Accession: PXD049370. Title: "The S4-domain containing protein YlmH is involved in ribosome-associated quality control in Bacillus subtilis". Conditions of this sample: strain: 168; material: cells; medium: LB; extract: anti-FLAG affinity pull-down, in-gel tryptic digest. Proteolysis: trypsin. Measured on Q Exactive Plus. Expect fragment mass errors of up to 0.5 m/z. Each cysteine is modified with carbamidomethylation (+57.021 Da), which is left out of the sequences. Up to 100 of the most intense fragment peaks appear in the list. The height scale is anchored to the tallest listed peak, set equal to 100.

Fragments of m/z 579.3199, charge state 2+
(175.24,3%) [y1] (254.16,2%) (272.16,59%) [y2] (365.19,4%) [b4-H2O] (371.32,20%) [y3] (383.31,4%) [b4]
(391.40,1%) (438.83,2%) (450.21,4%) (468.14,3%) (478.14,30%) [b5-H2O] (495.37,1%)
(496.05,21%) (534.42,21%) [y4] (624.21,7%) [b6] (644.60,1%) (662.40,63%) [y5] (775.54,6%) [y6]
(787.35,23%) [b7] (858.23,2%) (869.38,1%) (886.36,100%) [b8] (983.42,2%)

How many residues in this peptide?
It has 10 residues.

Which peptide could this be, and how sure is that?
[Gln->pyro-Glu]-QGITIQYVPR - confident

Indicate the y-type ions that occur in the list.
y1, y2, y3, y4, y5 and y6.

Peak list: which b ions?
b4, b6, b7 and b8.